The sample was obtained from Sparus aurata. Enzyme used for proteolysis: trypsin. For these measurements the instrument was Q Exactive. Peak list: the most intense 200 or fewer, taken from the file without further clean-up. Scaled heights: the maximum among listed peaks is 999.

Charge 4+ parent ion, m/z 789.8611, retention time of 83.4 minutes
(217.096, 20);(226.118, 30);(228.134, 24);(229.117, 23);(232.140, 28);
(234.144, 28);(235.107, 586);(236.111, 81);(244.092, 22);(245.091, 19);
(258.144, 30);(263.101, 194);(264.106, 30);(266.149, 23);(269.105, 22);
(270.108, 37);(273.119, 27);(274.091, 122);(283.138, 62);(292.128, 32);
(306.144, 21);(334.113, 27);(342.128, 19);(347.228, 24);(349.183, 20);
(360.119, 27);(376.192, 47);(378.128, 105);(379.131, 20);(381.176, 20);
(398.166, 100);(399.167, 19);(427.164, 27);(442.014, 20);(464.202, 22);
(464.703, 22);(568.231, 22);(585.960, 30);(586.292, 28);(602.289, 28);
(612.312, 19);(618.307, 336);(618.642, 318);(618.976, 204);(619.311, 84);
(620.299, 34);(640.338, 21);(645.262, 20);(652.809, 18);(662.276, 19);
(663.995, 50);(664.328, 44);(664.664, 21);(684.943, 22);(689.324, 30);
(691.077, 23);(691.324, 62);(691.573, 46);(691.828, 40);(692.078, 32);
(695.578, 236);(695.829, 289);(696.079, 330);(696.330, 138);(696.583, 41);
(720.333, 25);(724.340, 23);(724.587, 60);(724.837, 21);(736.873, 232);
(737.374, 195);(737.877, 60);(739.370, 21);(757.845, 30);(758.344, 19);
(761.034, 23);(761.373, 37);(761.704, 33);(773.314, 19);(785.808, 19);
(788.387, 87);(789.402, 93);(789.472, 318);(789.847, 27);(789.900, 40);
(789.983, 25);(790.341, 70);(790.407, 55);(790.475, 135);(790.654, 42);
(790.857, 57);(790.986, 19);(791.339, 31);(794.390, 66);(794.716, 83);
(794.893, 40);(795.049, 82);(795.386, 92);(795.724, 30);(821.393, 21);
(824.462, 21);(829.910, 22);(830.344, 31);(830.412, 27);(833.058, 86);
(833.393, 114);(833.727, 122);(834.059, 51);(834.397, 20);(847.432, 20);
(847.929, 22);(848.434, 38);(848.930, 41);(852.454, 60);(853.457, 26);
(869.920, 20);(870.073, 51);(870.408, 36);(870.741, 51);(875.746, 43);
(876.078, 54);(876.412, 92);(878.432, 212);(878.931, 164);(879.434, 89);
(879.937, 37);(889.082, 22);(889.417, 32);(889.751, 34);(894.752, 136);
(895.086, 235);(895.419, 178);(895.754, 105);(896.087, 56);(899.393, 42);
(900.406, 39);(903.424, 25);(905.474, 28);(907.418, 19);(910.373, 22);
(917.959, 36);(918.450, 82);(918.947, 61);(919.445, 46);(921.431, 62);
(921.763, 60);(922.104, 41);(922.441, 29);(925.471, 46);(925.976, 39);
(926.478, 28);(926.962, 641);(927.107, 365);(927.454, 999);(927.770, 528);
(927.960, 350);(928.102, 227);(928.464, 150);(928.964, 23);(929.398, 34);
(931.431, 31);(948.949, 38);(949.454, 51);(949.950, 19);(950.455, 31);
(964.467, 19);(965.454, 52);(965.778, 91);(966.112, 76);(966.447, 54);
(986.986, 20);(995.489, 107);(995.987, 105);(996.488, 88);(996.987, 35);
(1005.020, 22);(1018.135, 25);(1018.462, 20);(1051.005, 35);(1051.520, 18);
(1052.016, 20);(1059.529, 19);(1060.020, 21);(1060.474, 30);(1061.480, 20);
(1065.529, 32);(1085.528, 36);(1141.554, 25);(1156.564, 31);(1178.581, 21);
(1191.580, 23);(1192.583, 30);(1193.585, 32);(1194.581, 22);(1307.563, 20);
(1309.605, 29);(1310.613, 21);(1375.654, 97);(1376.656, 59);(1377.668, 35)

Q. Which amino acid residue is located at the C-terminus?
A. Arginine [R].

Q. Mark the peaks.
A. 376.192 (y3), 602.289 (y5), 689.324 (y6), 903.424 (y8), 736.873 (y14^2), 794.390 (y15^2), 829.910 (y16^2), 878.432 (y17^2), 585.960 (y17^3), 926.962 (y18^2), 618.307 (y18^3), 995.489 (y19^2), 663.995 (y19^3), 1059.529 (y20^2), 761.034 (y21^3), 1191.580 (y22^2), 833.058 (y23^3), 875.746 (y24^3), 894.752 (y25^3), 927.107 (y26^3), 695.578 (y26^4), 965.454 (y27^3), 724.340 (y27^4), 263.101 (b2), 378.128 (b3), 1141.554 (y10-NH3), 821.393 (y16-NH3^2), 869.920 (y17-NH3^2), 917.959 (y18-H2O^2), 918.450 (y18-NH3^2), 986.986 (y19-NH3^2), 1051.005 (y20-NH3^2), 245.091 (b2-H2O), 360.119 (b3-H2O), 235.107 (a2), 244.092 (internal QD), 258.144 (internal GSL), 266.149 (internal PPA), 270.108 (internal DPG), 283.138 (internal PGQ), 292.128 (internal YQ), 381.176 (internal PPAD), 398.166 (internal DPGQ), 662.276 (internal PGQDTY), 236.111 (a2 isotope), 264.106 (b2 isotope), 379.131 (b3 isotope), 399.167 (internal DPGQ isotope), 586.292 (y17^3 isotope), 618.642 (y18^3 isotope), 618.976 (y18^3 2nd isotope), 619.311 (y18^3 3rd isotope), 664.328 (y19^3 isotope), 664.664 (y19^3 2nd isotope), 695.829 (y26^4 isotope), 696.079 (y26^4 2nd isotope), 696.330 (y26^4 3rd isotope), 724.587 (y27^4 isotope), 724.837 (y27^4 2nd isotope), 737.374 (y14^2 isotope), 737.877 (y14^2 2nd isotope), 761.373 (y21^3 isotope), 761.704 (y21^3 2nd isotope), 794.893 (y15^2 isotope), 830.412 (y16^2 isotope), 833.393 (y23^3 isotope), 833.727 (y23^3 2nd isotope), 834.059 (y23^3 3rd isotope), 876.078 (y24^3 isotope), 876.412 (y24^3 2nd isotope), 878.931 (y17^2 isotope), 879.434 (y17^2 2nd isotope), 879.937 (y17^2 3rd isotope), 895.086 (y25^3 isotope), 895.419 (y25^3 2nd isotope), 895.754 (y25^3 3rd isotope), 918.947 (y18-NH3^2 isotope), 919.445 (y18-NH3^2 2nd isotope), 995.987 (y19^2 isotope), 996.488 (y19^2 2nd isotope), 996.987 (y19^2 3rd isotope)

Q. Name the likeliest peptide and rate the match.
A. DFDPGQDTYQHPPADGGSLRVDVSPESNR
Confidence in the match: 99%